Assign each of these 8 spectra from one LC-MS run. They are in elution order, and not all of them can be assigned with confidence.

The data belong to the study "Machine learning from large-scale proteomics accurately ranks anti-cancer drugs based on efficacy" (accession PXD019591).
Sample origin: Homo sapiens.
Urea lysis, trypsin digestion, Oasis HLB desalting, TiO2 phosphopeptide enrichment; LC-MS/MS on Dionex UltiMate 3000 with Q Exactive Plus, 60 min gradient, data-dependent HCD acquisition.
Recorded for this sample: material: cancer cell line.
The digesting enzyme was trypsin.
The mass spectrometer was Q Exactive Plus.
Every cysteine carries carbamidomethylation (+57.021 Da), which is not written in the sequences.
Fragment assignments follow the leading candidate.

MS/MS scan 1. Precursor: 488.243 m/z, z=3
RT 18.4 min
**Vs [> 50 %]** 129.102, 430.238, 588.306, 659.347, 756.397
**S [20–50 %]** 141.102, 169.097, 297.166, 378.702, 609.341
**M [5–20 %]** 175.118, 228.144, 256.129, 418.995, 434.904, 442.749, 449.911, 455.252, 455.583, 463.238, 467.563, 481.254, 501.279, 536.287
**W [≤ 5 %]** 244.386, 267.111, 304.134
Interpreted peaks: 141.10 int(PA-CO); 169.10 int(PA); 175.12 y1; 228.14 b2; 256.13 int(PAS); 297.17 b3-H3PO4; 378.70 y8^2; 430.24 y4; 442.75 y9^2; 455.58 precursor-H3PO4^3; 481.25 b5-H3PO4; 501.28 y5; 588.31 y6; 609.34 b6-H3PO4; 659.35 y7; 756.40 y8
Candidates, best first:
1) RAS[Phospho]PSKPASAPASR (high, 95%)
Elemental formula: C57H100N21O22P | Stretches of unproven order: R1-A2, S3-S5, P11-S13

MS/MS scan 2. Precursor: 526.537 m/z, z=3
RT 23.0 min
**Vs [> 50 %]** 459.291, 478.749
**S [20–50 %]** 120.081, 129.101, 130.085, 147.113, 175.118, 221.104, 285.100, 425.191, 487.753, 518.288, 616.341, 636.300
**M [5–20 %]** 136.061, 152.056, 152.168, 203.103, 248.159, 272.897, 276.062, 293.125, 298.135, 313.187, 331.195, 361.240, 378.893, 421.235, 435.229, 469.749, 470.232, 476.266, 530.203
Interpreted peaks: 129.10 y1-H2O; 130.09 y1-NH3; 147.11 y1; 221.10 b2-CH4SO; 248.16 y2; 285.10 b2; 361.24 y3; 425.19 y8-H3PO4^2; 476.27 y4; 530.20 b5; 636.30 y5
Candidates, best first:
1) M[Oxidation]HSTGTGS[Phospho]SCDLTK (moderate, 70%)
2) M[Oxidation]HSTGTGSS[Phospho]CDLTK (very low, 15%)
3) M[Oxidation]HSTGT[Phospho]GSSCDLTK (very low, 5%)
The site of the modification is ambiguous.

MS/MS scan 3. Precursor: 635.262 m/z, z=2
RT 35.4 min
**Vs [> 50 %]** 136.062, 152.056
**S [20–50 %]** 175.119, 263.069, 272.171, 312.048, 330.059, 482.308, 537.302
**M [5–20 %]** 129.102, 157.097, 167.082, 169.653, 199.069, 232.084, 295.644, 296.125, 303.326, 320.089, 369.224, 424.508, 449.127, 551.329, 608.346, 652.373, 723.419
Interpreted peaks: 175.12 y1; 199.07 b2-CH4SO; 263.07 b2; 272.17 y2; 320.09 b3; 482.31 y4; 551.33 y5-H3PO4; 652.37 y6-H3PO4; 723.42 y7-H3PO4
Candidates, best first:
1) M[Oxidation]DGEATS[Phospho]PLPR (high, 95%)
Elemental formula: C48H81N14O22PS | Stretches of unproven order: M1-D2, E4-S7, P8-L9

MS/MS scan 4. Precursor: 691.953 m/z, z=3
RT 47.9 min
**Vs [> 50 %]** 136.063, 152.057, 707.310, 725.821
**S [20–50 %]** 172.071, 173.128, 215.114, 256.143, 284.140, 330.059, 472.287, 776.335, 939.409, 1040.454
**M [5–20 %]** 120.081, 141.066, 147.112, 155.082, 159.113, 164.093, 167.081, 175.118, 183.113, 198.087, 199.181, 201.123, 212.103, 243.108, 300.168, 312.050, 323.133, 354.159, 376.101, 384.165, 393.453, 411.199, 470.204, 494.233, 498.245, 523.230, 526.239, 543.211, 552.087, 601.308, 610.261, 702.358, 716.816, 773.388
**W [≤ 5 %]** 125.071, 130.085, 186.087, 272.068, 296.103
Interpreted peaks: 172.07 b3; 175.12 y1; 186.09 int(GGA); 212.10 int(PGG); 215.11 a4; 243.11 b4; 354.16 y6^2; 411.20 int(PGGAQ); 470.20 y8-H3PO4^2; 498.25 a6; 523.23 y4; 526.24 b6; 610.26 y5; 707.31 y6; 725.82 y14-H3PO4^2; 776.34 y7-H3PO4
Candidates, best first:
1) GGGAPWPGGAQTYS[Phospho]PSSTCR (very high, 99%)
Elemental formula: C84H125N26O32PS | Stretches of unproven order: P5-W6, P7-S14, S17-C19

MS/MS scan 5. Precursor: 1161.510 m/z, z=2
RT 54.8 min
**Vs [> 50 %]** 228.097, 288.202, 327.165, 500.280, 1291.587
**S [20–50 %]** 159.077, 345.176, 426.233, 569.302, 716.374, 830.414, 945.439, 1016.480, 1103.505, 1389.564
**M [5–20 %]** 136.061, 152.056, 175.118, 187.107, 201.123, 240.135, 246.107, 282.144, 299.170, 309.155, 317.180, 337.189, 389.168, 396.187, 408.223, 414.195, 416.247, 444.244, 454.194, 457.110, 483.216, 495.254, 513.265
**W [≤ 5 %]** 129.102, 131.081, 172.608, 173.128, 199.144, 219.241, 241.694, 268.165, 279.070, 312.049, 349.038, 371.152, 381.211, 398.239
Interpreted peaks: 131.08 a2; 159.08 b2; 173.13 int(SI-CO); 175.12 y1; 187.11 int(SV); 199.14 int(VV); 201.12 int(SI); 228.10 b3-H2O; 246.11 b3; 288.20 y2; 317.18 a4; 327.17 b4-H2O; 345.18 b4; 389.17 int(VSSD); 416.25 a5; 426.23 b5-H2O; 444.24 b5; 500.28 y4; 513.27 b6-H2O; 569.30 y5-H3PO4; 716.37 y6-H3PO4; 830.41 y7-H3PO4; 945.44 y8-H3PO4; 1016.48 y9-H3PO4; 1291.59 y12-H3PO4; 1389.56 y12
Candidates, best first:
1) SASVVSSDSISTSADNFS[Phospho]PDLR (very high, 99%)
Elemental formula: C92H149N26O42P | Stretches of unproven order: S1-A2, S6-I10, S11-S18, P19-D20

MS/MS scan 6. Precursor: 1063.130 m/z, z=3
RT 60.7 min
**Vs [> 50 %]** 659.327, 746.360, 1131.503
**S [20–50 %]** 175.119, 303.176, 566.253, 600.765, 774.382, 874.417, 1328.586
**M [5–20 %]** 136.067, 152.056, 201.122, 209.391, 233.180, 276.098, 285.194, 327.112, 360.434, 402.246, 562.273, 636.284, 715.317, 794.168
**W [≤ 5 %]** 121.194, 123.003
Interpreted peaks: 175.12 y1; 201.12 int(SL); 303.18 y2; 402.25 y3; 562.27 y4; 566.25 y9^2; 600.77 y10-H3PO4^2; 636.28 y11-H3PO4^2; 659.33 y5; 715.32 y13-H3PO4^2; 746.36 y6; 774.38 b8-H3PO4; 874.42 y7; 1131.50 y9; 1328.59 y12-H3PO4
Candidates, best first:
1) GSFSGRLS[Phospho]PAYSLGSLTGAS[Phospho]PCQSPCVQR (low, 45%)
2) GSFS[Phospho]GRLSPAYSLGSLTGAS[Phospho]PCQSPCVQR (very low, 20%)
3) GS[Phospho]FSGRLSPAYSLGSLTGAS[Phospho]PCQSPCVQR (very low, 20%)
The site of the modification is ambiguous.

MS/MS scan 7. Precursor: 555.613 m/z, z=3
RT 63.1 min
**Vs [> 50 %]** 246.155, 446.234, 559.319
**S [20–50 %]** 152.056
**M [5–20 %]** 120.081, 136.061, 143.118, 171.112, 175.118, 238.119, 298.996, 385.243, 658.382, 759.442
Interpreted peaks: 143.12 a2; 171.11 b2; 175.12 y1; 246.16 y2; 385.24 b4; 446.23 y4; 559.32 y5; 658.38 y6
Candidates, best first:
1) GLLTDS[Phospho]PAATVLAEAR (high, 90%)
2) GLLT[Phospho]DSPAATVLAEAR (very low, 5%)
The site of the modification is ambiguous.
Elemental formula: C68H118N19O27P | Stretches of unproven order: G1-L2, L3-T4, D5-T10, A13-E14

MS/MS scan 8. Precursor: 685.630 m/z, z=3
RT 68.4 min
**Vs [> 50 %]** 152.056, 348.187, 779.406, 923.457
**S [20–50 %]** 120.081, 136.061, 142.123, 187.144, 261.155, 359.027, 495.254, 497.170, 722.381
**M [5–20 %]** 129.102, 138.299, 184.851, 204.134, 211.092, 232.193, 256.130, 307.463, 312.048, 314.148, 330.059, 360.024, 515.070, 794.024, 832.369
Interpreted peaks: 120.08 immonium F; 129.10 y1-H2O; 187.14 a2; 204.13 y2; 261.16 y3; 348.19 y4; 495.25 y5; 722.38 y8; 779.41 y9; 923.46 y11
Candidates, best first:
1) LTDEDFS[Phospho]PFGSGGGLFSGGK (moderate, 80%)
2) LT[Phospho]DEDFSPFGSGGGLFSGGK (very low, 10%)
The site of the modification is ambiguous.